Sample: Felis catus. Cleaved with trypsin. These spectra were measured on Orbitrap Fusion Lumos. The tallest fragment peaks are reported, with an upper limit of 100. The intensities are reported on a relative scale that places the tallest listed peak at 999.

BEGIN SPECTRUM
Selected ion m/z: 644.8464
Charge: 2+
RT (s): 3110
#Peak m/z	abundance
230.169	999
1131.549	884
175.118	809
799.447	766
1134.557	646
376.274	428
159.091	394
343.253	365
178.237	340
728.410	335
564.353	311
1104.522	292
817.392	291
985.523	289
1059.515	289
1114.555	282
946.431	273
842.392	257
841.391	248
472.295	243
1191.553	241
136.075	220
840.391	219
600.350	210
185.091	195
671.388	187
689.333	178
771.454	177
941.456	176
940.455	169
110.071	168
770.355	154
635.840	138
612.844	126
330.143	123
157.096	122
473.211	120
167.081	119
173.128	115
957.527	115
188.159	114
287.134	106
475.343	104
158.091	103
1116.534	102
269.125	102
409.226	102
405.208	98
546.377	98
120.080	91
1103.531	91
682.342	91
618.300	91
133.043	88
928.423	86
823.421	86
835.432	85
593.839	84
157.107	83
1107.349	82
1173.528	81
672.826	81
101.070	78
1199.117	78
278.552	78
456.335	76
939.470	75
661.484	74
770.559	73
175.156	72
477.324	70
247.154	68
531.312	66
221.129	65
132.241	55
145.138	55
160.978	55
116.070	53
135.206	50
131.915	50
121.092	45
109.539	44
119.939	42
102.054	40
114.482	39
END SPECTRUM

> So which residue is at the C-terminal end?
R = arginine.

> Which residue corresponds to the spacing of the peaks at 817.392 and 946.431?
The step is 129.039; glutamate (E) has residue mass 129.043 and matches it.

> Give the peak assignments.
y1 (175.118); y5 (618.300); y6 (689.333); y7 (817.392); y8 (946.431); b1 (343.253); b2 (472.295); b3 (600.350); b4 (671.388); b5 (728.410); b6 (799.447); b7 (985.523); y1-H2O (157.107); y1-NH3 (158.091); y2-NH3 (287.134); y3-NH3 (473.211); y8-H2O (928.423); a6 (771.454); a7 (957.527); p-H2O^2+ (635.840); immonium Q (101.070); immonium E (102.054); immonium W (159.091); cleaved tag (230.169)

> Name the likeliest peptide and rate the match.
(tmt)-LEQAGAWER, probability 99%

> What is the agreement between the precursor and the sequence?
The m/z should be 644.8460 in theory, so the error is +0.6 ppm.

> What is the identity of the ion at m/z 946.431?
Identity of m/z 946.431: y8 - the last 8 residues (EQAGAWER), charge 1+.

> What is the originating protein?
Methyltransferase domain-containing protein (A0ABI7XY32), residues 202 to 210 (other genes whose proteins hold it: 1).